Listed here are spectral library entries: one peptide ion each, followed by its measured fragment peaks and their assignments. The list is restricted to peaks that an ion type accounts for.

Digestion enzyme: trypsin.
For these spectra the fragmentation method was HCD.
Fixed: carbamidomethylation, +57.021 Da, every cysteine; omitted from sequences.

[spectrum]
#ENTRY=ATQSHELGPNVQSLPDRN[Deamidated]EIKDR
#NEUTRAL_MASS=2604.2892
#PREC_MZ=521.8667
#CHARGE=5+
#mz,Relative,annotation
824.385,19.5,b8
775.395,21.1,y6
757.381,17.4,y6-H2O
736.379,47.6,y12^2+
727.867,36.0,y12-NH3^2+
727.371,21.7,y12-H2O^2+
672.350,97.0,y11^2+
660.365,58.9,y5
654.281,16.4,b6
628.835,18.7,y10^2+
572.292,100.0,y9^2+
563.782,22.0,y9-NH3^2+
563.290,17.1,y9-H2O^2+
531.322,25.9,y4
466.253,41.3,y7^2+
418.242,19.1,y3
311.173,16.3,y7^3+
269.124,25.4,internal GPN
225.098,24.8,internal SH
212.103,53.1,internal PN
201.123,15.1,internal SL
Posterior probability: 0.95